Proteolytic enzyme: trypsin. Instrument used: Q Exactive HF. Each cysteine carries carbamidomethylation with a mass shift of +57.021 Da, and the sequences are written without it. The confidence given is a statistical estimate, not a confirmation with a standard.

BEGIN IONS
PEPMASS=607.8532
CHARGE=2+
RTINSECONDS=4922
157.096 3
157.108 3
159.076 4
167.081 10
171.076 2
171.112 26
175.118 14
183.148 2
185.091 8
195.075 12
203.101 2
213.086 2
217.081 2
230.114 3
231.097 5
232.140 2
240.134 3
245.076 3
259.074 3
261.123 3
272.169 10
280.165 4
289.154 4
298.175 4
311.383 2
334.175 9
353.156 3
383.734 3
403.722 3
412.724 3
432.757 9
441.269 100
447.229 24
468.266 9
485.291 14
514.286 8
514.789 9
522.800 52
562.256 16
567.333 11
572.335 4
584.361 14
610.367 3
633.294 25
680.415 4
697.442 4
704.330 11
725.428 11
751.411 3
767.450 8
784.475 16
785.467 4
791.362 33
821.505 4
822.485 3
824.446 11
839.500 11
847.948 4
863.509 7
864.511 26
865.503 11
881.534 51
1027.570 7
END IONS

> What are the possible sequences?
SVFPSIVGRPR [99%]

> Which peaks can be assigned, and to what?
441.269 [y8++]; 881.534 [y8+]; 864.511 [y8-NH3+]; 784.475 [y7+]; 485.291 [y4+]; 584.361 [y5+]; 175.118 [y1+]; 567.333 [y5-NH3+]; 167.081 [internal-PS-H2O]; 272.169 [y2+]; 334.175 [b3+]; 468.266 [y4-NH3+]; 432.757 [y8-NH3++]; 767.450 [y7-NH3+]; 185.091 [internal-PS]; 863.509 [y8-H2O+]; 298.175 [internal-PSI]; 680.415 [y6-NH3+]; 697.442 [y6+]; 280.165 [internal-PSI-H2O]; 610.367 [internal-PSIVGR]; 157.096 [internal-VG]; 383.734 [y7-H2O++]; 157.108 [y1-H2O+]

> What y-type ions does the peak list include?
y1, y2, y4, y5, y6, y7 and y8.

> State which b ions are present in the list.
b3.